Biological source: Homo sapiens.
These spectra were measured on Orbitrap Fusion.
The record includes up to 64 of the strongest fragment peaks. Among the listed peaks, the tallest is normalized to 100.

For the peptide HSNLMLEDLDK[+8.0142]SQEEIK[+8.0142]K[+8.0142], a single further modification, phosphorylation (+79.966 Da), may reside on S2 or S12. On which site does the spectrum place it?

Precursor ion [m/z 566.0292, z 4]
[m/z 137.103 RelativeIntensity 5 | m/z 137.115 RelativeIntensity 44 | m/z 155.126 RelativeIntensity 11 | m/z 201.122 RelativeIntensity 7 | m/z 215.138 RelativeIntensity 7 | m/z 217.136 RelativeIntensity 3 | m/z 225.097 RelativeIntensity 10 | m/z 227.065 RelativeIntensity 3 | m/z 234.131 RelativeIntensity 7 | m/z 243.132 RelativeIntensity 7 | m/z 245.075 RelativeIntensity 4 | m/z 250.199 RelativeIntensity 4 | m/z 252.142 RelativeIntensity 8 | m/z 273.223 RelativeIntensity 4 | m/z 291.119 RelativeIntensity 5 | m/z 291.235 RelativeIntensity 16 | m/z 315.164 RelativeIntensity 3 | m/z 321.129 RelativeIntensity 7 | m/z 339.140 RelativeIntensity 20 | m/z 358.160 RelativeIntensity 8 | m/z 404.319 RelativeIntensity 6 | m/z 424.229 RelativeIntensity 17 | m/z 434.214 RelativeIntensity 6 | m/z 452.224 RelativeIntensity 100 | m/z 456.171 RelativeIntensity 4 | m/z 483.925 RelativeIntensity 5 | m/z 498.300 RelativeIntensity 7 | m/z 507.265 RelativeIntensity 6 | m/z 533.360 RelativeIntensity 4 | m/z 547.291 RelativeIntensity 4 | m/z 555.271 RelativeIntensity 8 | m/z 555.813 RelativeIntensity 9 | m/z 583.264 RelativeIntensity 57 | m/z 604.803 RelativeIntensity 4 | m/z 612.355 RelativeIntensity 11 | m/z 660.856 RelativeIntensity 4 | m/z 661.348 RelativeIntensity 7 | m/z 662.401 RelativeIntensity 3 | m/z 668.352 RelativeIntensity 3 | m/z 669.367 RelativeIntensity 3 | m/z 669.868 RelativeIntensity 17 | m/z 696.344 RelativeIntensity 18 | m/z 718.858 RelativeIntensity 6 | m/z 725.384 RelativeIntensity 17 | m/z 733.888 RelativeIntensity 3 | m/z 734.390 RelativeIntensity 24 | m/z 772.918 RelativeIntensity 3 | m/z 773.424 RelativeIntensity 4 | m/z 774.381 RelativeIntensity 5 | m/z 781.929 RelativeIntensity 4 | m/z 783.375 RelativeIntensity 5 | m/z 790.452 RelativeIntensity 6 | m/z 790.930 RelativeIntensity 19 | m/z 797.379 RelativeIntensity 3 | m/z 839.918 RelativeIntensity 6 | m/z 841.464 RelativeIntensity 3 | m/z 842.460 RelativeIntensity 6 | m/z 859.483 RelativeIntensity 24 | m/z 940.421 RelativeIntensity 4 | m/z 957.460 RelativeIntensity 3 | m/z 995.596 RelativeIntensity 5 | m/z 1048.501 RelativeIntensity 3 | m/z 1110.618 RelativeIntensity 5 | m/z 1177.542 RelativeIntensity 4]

It sits on S12: HSNLMLEDLDK[+8.0142]S[+79.9663]QEEIK[+8.0142]K[+8.0142]. S12 fits b3 at 339.140, b4 at 452.224 and b5 at 583.264; the alternative, S2, fails to.

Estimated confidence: 99%
Interpreted peaks:
137.115 → y1-H2O
155.126 → y1
215.138 → int(LE-CO)
225.097 → b2
227.065 → int(ED-H2O)
243.132 → int(LE)
245.075 → int(ED)
250.199 → int(IK[+8.0142])
252.142 → int(DK[+8.0142])
273.223 → y2-H2O
291.235 → y2
315.164 → int(SNL)
321.129 → b3-H2O
339.140 → b3
358.160 → int(LED)
404.319 → y3
424.229 → a4
434.214 → b4-H2O
452.224 → b4
498.300 → y8-H3PO4 2+
533.360 → y4
547.291 → y8 2+
555.271 → a5
555.813 → y9-H3PO4 2+
583.264 → b5
604.803 → y9 2+
612.355 → y10-H3PO4 2+
661.348 → y10 2+
662.401 → y5
668.352 → a6
669.868 → y11-H3PO4 2+
696.344 → b6
718.858 → y11 2+
734.390 → y12-H3PO4 2+
773.424 → y6-NH3
774.381 → y12-H2O 2+
783.375 → y12 2+
790.452 → y6
790.930 → y13-H3PO4 2+
839.918 → y13 2+
859.483 → y7-H3PO4
940.421 → b8
957.460 → y7
995.596 → y8-H3PO4
1110.618 → y9-H3PO4